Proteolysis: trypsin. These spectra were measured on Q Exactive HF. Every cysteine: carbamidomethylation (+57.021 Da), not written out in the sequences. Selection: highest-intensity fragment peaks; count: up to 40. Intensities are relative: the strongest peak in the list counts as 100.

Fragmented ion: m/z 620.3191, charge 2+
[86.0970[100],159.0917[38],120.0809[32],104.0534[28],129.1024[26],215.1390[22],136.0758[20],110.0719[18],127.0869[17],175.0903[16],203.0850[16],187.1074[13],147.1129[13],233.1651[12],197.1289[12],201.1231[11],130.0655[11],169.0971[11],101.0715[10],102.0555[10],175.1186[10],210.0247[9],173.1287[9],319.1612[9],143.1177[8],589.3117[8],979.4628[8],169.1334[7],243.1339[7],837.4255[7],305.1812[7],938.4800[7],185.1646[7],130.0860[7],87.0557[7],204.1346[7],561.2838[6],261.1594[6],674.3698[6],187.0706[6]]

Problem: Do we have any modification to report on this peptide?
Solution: Yes, record deamidation on N9.

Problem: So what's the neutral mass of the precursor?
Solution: It is 1238.624 Da, since (m/z − 1.00728) × 2 gives that value.

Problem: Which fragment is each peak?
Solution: 86.0970 (immonium L/I); 104.0534 (immonium M); 129.1024 (y1-H2O); 215.1390 (int(LE-CO)); 136.0758 (immonium Y); 175.0903 (a2); 203.0850 (b2); 187.1074 (y2-NH3); 147.1129 (y1); 201.1231 (int(VT)); 102.0555 (immonium E); 173.1287 (int(VT-CO)); 319.1612 (y3); 243.1339 (int(LE)); 837.4255 (y7); 938.4800 (y8); 130.0860 (y1-NH3); 204.1346 (y2); 561.2838 (y5); 674.3698 (y6)

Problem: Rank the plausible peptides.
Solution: AMVTYLLEN(deam)GK
Confidence: almost certain
Other possibilities: none

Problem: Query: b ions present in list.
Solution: b2.

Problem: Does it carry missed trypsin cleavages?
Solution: Missed sites: 0.